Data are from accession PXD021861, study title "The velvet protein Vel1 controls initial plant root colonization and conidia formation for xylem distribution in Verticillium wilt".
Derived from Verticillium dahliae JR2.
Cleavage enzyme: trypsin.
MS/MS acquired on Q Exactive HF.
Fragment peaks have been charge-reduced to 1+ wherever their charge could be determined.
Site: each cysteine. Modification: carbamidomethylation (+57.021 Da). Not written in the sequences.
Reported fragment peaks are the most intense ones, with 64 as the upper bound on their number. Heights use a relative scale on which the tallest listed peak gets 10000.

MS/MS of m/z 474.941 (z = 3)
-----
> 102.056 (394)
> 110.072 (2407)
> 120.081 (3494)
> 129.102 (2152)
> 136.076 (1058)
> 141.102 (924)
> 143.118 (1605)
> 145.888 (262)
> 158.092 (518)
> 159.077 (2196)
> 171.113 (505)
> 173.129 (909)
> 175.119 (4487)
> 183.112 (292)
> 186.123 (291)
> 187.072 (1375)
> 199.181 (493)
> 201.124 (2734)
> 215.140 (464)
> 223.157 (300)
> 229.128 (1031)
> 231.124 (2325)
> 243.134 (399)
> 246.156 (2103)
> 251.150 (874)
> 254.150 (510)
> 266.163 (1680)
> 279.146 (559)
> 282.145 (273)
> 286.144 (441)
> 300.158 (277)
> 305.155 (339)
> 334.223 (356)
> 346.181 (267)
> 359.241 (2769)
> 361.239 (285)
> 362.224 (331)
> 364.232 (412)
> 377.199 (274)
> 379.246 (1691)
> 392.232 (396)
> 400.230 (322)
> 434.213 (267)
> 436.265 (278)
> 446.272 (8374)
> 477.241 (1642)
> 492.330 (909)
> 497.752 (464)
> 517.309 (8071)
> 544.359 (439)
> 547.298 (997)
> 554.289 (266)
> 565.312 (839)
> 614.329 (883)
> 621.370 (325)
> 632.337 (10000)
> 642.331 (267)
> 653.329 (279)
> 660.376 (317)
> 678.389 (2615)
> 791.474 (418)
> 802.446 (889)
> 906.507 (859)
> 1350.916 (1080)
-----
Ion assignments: immonium E (102.06) | immonium H (110.07) | internal-GL-CO (143.12) | y1-NH3 (158.09) | internal-AS (159.08) | internal-GL (171.11) | internal-SL-CO (173.13) | y1 (175.12) | internal-SL-H2O (183.11) | internal-EG (187.07) | internal-SL (201.12) | internal-IE-CO (215.14) | internal-HI-CO (223.16) | y2-NH3 (229.13) | internal-IE (243.13) | y2 (246.16) | internal-HI (251.15) | b2 (266.16) | internal-IEG-H2O (282.15) | internal-IEG (300.16) | y3 (359.24) | b3-H2O (361.24) | b3-NH3 (362.22) | internal-HII (364.23) | b3 (379.25) | y4 (446.27) | b4 (492.33) | y5 (517.31) | y6-H2O (614.33) | b5 (621.37) | y6 (632.34) | b6-H2O (660.38) | b6 (678.39) | b7 (791.47) | y8 (802.45) | b8 (906.51)
Rank 1: KHIIEGLDASLAR
Match confidence: confident, 99%
Modified residues: none
Elemental formula: C62H107N19O19
Calculated mass: 1421.7991 Da
Share of listed intensity explained: 75%
Bond coverage: 11 of 12
Observed mass: 1421.801 Da
Order not fixed by the main ion series: K1-H2